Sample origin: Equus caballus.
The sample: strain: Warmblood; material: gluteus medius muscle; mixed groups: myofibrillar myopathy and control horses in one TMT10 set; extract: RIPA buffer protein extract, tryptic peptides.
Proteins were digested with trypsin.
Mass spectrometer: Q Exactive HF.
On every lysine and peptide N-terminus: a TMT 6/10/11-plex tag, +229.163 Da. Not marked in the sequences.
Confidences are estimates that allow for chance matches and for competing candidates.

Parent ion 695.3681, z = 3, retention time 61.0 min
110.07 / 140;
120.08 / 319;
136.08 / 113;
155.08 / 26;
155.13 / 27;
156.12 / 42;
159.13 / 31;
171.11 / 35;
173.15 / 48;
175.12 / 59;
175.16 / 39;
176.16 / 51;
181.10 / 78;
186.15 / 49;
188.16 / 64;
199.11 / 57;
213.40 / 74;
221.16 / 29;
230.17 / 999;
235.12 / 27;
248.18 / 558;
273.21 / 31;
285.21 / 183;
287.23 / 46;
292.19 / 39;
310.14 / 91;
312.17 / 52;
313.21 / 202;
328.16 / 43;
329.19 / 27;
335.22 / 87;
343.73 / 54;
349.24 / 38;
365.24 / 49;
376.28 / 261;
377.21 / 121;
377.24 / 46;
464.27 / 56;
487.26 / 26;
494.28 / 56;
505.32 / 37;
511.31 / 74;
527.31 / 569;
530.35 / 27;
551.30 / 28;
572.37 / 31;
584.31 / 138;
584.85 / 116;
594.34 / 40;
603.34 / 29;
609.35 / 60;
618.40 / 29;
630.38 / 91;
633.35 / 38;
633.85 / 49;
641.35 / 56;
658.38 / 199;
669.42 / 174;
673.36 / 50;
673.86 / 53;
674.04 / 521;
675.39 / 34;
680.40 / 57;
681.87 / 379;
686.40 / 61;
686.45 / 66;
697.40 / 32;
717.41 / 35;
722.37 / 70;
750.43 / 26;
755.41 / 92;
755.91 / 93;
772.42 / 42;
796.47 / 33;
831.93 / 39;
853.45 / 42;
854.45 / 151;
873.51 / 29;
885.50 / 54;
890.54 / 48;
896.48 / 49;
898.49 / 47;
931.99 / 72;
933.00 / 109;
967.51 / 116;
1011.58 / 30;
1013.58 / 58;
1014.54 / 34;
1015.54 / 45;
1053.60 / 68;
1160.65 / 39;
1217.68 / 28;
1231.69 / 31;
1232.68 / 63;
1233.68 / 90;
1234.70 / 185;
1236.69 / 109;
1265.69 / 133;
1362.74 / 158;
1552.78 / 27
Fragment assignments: 376.28 is y1 +K | 686.45 is y4 +PGR | 343.73 is y4++ | 890.54 is y6 +GF | 1053.60 is y7 +Y | 527.31 is y7++ | 1265.69 is y9 +PD | 633.35 is y9++ | 1362.74 is y10 +P | 681.87 is y10++ | 755.41 is y11++ +F | 854.45 is y13++ +PT | 377.21 is b1 +M[Oxidation] | 722.37 is b4 +PTF | 572.37 is y3-NH3 | 669.42 is y4-NH3 | 335.22 is y4-NH3++ | 873.51 is y6-NH3 | 673.36 is y10-NH3++ | 511.31 is b3-CH4SO | 658.38 is b4-CH4SO | 967.51 is b7-CH4SO | 674.04 is prec-CH4SO+++ | 310.14 is internal-PPD | 120.08 is imm. F | 136.08 is imm. Y | 230.17 is whole tag | 633.85 is y9++ iso1 | 673.86 is y10-NH3++ iso1 | 755.91 is y11++ iso1
Interpretation: M[Oxidation]PTFPPDYGFPGRK
How sure: secure, 99%
Modifications: oxidation on M1; Molecular formula: C92[13C]8H148N20[15N]2O24S; Theoretical neutral mass: 2083.0967 Da; Bond coverage: 8 of 13; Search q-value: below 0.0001; Protein: NADH dehydrogenase [ubiquinone] 1 beta subcomplex subunit 7 (NDUFB7, F6QMH7); Position in protein: 22-35; Protein's organism: Equus caballus; Neutral mass: 2083.082 Da